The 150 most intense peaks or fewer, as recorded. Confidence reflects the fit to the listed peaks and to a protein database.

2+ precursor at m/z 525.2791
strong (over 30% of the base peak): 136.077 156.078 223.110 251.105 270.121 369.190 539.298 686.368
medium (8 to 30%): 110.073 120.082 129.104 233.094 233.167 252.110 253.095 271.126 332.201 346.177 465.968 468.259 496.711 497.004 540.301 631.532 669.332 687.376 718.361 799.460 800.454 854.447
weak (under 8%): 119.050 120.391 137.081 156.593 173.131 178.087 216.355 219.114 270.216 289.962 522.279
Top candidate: YSLFAVVNH
Match confidence: confident
PTMs: none
Elemental formula: C50H72N12O13
Monoisotopic mass: 1048.5342 Da
Precursor error: +9.0 ppm
Matched intensity: 83%
Measured neutral mass: 1048.544 Da
Order not fixed by the main ion series: Y1-S2
Peak labels: 110.073 immonium H, 120.082 immonium F, 136.077 immonium Y, 137.081 immonium Y iso1, 156.078 y(1), 219.114 FA internal, 223.110 a(2), 233.094 b(2)-H2O, 251.105 b(2), 252.110 y(2)-H2O, 253.095 y(2)-NH3, 270.121 y(2), 271.126 y(2) iso1, 332.201 LFA internal, 346.177 b(3)-H2O, 369.190 y(3), 468.259 y(4), 539.298 y(5), 540.301 y(5) iso1, 669.332 y(6)-NH3, 686.368 y(6), 687.376 y(6) iso1, 799.460 y(7)

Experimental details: Taxon: Homo sapiens. Fragment ions were generated by HCD.